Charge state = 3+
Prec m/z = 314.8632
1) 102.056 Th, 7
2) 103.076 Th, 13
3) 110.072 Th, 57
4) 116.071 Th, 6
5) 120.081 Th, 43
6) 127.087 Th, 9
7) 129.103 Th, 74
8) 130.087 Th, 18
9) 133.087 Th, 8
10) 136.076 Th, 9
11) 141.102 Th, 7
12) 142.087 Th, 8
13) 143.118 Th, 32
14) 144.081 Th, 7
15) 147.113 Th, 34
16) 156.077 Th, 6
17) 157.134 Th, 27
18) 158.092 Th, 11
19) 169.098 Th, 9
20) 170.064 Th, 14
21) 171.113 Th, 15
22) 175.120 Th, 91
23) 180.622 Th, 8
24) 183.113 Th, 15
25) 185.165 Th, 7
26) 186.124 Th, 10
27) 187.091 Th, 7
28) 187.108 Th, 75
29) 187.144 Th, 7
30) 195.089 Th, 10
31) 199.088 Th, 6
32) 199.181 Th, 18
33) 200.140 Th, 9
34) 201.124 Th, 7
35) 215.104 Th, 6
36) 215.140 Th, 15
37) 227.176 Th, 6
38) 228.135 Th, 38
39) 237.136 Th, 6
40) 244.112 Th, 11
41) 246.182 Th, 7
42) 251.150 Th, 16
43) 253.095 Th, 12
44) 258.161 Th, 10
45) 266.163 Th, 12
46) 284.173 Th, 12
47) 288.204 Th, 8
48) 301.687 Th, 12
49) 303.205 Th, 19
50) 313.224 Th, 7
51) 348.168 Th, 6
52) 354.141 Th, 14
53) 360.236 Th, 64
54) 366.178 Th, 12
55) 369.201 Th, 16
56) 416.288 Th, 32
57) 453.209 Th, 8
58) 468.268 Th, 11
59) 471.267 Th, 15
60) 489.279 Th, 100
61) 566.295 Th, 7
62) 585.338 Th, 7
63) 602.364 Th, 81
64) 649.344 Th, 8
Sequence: LGGLLEGKR [0.99]
PTMs: none
Calculated monoisotopic mass: 941.5658 Da
Explained intensity: 40%
Bond coverage: 6 of 8
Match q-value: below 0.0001
Taxon: Neurospora crassa
Order taken from the database: L1-G2, G7-K8
Fragment annotation: [(102.056, "Imm-E"), (143.118, "a2"), (158.092, "y1-NH3"), (171.113, "b2"), (175.120, "y1"), (180.622, "y3++"), (200.140, "a3"), (228.135, "b3"), (258.161, "y7+++"), (301.687, "y5++"), (360.236, "y3"), (471.267, "y4-H2O"), (489.279, "y4"), (585.338, "y5-NH3"), (602.364, "y5")]

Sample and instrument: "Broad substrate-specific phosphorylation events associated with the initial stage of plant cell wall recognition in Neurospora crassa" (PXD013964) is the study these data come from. The sample was obtained from Neurospora crassa. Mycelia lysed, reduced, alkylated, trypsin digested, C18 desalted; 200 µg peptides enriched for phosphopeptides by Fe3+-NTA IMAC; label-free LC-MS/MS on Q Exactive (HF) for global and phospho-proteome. Sample details: strain: FGSC 2489; genotype: wild type; medium: Vogel's salts, pre-grown on 2% sucrose; treatment: cellobiose; dose: 0.5%; time: 2 minute. The digest was prepared with trypsin.